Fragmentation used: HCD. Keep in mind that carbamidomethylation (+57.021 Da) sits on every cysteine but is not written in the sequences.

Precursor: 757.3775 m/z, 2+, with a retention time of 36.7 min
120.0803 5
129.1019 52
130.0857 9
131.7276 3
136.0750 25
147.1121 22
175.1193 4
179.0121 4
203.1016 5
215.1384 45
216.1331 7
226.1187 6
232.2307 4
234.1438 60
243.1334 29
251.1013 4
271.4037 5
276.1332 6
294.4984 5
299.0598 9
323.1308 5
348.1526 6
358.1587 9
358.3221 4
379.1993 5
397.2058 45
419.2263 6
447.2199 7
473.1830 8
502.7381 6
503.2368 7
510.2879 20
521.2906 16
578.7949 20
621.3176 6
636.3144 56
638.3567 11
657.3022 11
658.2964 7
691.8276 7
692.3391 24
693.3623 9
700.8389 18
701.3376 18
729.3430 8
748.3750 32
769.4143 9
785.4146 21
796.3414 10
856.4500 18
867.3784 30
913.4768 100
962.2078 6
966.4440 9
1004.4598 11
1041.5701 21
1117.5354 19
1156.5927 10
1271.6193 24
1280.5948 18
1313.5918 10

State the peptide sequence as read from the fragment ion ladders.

The neutral mass is 1512.740 Da for the 2+ precursor at m/z 757.3775.

y series, reading in from the C-terminus, initial value water plus a proton (19.018):
y1 147.1121: +128.0943 = K
y2 234.1438: +87.0317 = S
y3 397.2058: +163.0620 = Y
y4 510.2879: +113.0821 = L/I
y5 638.3567: +128.0688 = Q
y6 785.4146: +147.0579 = F
y7 856.4500: +71.0354 = A
y8 913.4768: +57.0268 = G
y9 1041.5701: +128.0933 = K
y10 1156.5927: +115.0226 = D
y11 1271.6193: +115.0266 = D
From the final y ion to the whole peptide (MH+): 242.13 = perhaps E + L/I, or K + N (order unknown)

b ladder from the N-terminus, baseline proton = 1.007:
b2 243.1334: +242.1261 = perhaps E + L/I, or K + N (order unknown)
b3 358.1587: +115.0253 = D
b4 473.1830: +115.0243 = D
b6 658.2964: +185.1134 = perhaps G + K (order unknown)
b7 729.3430: +71.0466 = A
b9 1004.4598: +275.1168 = perhaps F + Q, or K + M(+15.99) (order unknown)
b10 1117.5354: +113.0756 = L/I
b11 1280.5948: +163.0594 = Y
What remains between the final b ion and the whole peptide (MH+, less water)? 215.14 = perhaps K + S (order unknown)

From these steps alone: [gap 242.1261]DDKGAFQLYSK. I and L are not distinguished.

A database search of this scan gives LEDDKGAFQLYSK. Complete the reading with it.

LE weighs 242.127, for the gap of 242.1261.
The whole peptide comes to 1512.746 Da, against 1512.740 measured.

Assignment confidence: 0.99
Assigned peaks: 120.0803 (immonium F), 129.1019 (y1-H2O), 130.0857 (y1-NH3), 136.0750 (immonium Y), 147.1121 (y1), 215.1384 (a2), 216.1331 (y2-H2O), 234.1438 (y2), 243.1334 (b2), 251.1013 (internal YS), 276.1332 (internal FQ), 358.1587 (b3), 379.1993 (y3-H2O), 397.2058 (y3), 473.1830 (b4), 502.7381 (b9 2+), 503.2368 (b9 2+ iso1), 510.2879 (y4), 521.2906 (y9 2+), 578.7949 (y10 2+), 621.3176 (y5-NH3), 636.3144 (y11 2+), 638.3567 (y5), 658.2964 (b6), 691.8276 (y12-H2O 2+), 700.8389 (y12 2+), 701.3376 (a7), 729.3430 (b7), 748.3750 (precursor-H2O 2+), 785.4146 (y6), 856.4500 (y7), 913.4768 (y8), 1004.4598 (b9), 1041.5701 (y9), 1117.5354 (b10), 1156.5927 (y10), 1271.6193 (y11), 1280.5948 (b11)